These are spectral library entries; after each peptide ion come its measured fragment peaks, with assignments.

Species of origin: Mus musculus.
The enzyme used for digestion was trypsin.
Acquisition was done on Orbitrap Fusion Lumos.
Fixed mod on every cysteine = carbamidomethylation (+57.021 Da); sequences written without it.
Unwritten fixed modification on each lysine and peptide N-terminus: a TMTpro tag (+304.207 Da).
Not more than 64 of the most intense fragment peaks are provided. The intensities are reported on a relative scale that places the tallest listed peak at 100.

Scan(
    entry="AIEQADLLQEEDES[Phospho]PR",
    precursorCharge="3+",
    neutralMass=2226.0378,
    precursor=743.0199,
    data=[
    (110.071,22),
    (136.062,10),
    (149.045,14),
    (152.056,19),
    (155.081,12),
    (167.055,15),
    (175.119,12,"y1"),
    (213.087,6),
    (221.084,7),
    (225.043,8),
    (226.118,6),
    (230.170,10),
    (239.095,10),
    (240.097,11,"EQ-H2O internal"),
    (241.082,11),
    (258.108,7,"EQ internal"),
    (272.171,51,"y2"),
    (281.050,15),
    (283.048,5),
    (285.009,7),
    (299.059,87),
    (305.214,9,"intact tag"),
    (315.130,7,"QAD internal"),
    (323.225,6),
    (341.193,6,"y3-H3PO4"),
    (344.973,22),
    (355.067,9),
    (359.027,34),
    (361.026,16),
    (376.251,39,"b1"),
    (415.035,10),
    (417.035,8),
    (424.191,9),
    (451.320,12),
    (452.225,6),
    (470.235,25,"y4-H3PO4"),
    (489.335,64,"b2"),
    (491.278,7),
    (508.341,8),
    (585.262,11,"y5-H3PO4"),
    (618.378,77,"b3"),
    (635.404,8),
    (696.295,5),
    (714.305,16,"y6-H3PO4"),
    (746.436,36,"b4"),
    (817.473,17,"b5"),
    (825.336,6),
    (843.346,31,"y7-H3PO4"),
    (847.373,8),
    (915.474,5,"b6-NH3"),
    (932.499,100,"b6"),
    (953.395,7),
    (954.380,28),
    (971.404,22,"y8-H3PO4"),
    (1017.588,5,"a7"),
    (1045.584,20,"b7"),
    (1047.453,5),
    (1052.358,8,"y8-NH3"),
    (1064.461,29),
    (1084.488,21,"y9-H3PO4"),
    (1158.667,5,"b8"),
    (1162.480,7),
    (1173.527,11),
    (1201.522,10)
]
)
Confidence: 99%